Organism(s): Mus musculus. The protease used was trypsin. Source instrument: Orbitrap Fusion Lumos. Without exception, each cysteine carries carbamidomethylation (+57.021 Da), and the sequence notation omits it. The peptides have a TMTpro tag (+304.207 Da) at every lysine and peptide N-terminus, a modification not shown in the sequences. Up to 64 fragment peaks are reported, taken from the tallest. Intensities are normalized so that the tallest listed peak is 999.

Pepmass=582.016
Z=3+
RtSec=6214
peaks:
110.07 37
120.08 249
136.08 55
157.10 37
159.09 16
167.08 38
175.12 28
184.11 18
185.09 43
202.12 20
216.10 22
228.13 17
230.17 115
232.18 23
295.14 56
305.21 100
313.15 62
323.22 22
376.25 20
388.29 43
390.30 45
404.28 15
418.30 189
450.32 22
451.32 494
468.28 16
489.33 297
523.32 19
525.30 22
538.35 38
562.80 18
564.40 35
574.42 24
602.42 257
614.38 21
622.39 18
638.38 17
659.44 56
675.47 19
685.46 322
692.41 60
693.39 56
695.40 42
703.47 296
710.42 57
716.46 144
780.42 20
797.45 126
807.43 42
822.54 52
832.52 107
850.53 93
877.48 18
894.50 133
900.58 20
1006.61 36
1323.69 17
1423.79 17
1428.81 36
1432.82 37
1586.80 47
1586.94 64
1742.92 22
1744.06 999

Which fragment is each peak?
y(1) +K = 451.32, y(3) +QM = 710.42, y(4) +S = 797.45, y(5) +P = 894.50, b(1) +L = 418.30, b(2) +A = 489.33, b(3) +L = 602.42, b(4) +T = 703.47, b(5) +F = 850.53, y(3)-H2O = 692.41, y(3)-NH3 = 693.39, y(4)-NH3 = 780.42, y(5)-NH3 = 877.48, b(4)-H2O = 685.46, b(5)-H2O = 832.52, a(1) = 390.30, a(3) = 574.42, a(4) = 675.47, a(5) = 822.54, internal PS-CO = 157.10, internal PS-H2O = 167.08, internal PS = 185.09, internal SQ = 216.10, internal PSQ-H2O = 295.14, internal PSQ = 313.15, immonium F = 120.08, cleaved tag = 305.21

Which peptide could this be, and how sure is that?
LALTFPSQMK
Probability correct: 0.99

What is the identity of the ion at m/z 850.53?
m/z 850.53 corresponds to b(5), i.e. the first 5 residues (LALTF), charge 1+.

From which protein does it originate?
Protein diaphanous homolog 2 (Diaph2, O70566), residues 671 to 680.